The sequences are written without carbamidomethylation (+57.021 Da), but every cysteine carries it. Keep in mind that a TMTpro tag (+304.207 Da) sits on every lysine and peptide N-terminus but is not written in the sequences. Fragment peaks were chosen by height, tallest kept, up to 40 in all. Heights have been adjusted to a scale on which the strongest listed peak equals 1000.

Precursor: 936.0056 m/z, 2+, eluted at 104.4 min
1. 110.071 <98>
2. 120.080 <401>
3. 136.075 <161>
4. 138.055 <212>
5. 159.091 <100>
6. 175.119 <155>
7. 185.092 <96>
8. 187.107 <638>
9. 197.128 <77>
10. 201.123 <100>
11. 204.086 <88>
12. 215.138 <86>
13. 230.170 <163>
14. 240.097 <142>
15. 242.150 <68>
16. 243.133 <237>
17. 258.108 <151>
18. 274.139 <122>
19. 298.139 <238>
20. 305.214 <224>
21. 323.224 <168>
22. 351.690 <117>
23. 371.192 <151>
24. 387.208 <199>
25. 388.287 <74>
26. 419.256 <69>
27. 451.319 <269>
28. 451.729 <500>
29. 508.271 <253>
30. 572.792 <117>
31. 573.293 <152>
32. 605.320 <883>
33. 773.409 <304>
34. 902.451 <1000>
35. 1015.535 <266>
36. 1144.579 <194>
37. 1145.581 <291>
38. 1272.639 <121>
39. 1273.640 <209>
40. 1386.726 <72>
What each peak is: SP internal 185.09, y2 187.11, LS internal 201.12, EL-CO internal 215.14, EQ-H2O internal 240.10, QI internal 242.15, EL internal 243.13, EQ internal 258.11, y3 274.14, PAE internal 298.14, whole tag 305.21, LEQ internal 371.19, b1 419.26, b3 605.32, b5 773.41, b6 902.45, b7 1015.54, b8 1144.58, b9 1272.64
ID: NADPAELEQIVLSPA
Match probability: 0.99
PTMs: only the fixed ones; Formula: C76[13C]7H136N18[15N]2O28; Calculated mass: 1870.0008 Da; Mass error: -2.2 ppm; Intensity explained: 57%; Backbone bonds with an ion: 9 of 14; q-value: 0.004; Source protein: Collagen alpha-3(VI) chain (COL6A3, P12111); Protein positions: 977-991; Organism: Homo sapiens; Measured neutral mass: 1869.997 Da

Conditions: The specimen is from Homo sapiens. The proteins were cleaved with trypsin. Data were collected with HCD fragmentation on Orbitrap Exploris 480.